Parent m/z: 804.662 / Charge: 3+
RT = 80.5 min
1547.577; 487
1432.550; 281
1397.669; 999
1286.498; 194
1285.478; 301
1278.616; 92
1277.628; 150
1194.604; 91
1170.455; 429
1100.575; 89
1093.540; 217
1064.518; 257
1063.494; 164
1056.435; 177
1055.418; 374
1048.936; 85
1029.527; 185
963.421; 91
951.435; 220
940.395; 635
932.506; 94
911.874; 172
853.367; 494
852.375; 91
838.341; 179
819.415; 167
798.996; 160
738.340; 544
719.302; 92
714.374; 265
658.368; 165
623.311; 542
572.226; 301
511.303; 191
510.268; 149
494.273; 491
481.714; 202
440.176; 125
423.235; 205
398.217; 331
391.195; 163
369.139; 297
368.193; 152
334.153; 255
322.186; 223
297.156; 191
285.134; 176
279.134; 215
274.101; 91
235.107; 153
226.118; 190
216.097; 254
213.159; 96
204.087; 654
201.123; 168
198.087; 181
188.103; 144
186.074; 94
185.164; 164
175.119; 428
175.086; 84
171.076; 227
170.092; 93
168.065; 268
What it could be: {"QSTSADFKDFDDDSDDEATFR": 0.99}
Share of listed intensity explained: 47% | Cleavages seen: 16 of 20 | Species: Mus musculus | Measured neutral mass: 2410.964 Da | Stretches of unproven order: Q1-S2, T3-D6
Ions assigned: {"y1": 175.119, "a2": 188.103, "b2-H2O": 198.087, "b2": 216.097, "int. SAD": 274.101, "y2": 322.186, "int. DFK": 391.195, "y3": 423.235, "b9-H2O(2+)": 481.714, "y4": 494.273, "b6-H2O": 572.226, "y5": 623.311, "b7-H2O": 719.302, "y6": 738.340, "y14(2+)": 838.341, "y7": 853.367, "y15(2+)": 911.874, "y8": 940.395, "y9": 1055.418, "y10": 1170.455, "y11": 1285.478, "y12": 1432.550, "y13": 1547.577}

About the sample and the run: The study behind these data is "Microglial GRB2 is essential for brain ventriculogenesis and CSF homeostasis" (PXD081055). The sample material stems from Mus musculus. Recorded for this sample: material: whole brain; genotype: wild type (Grb2 fl/fl control). Enzyme: trypsin. The measurements used Q Exactive Plus as the mass spectrometer and HCD for fragmentation.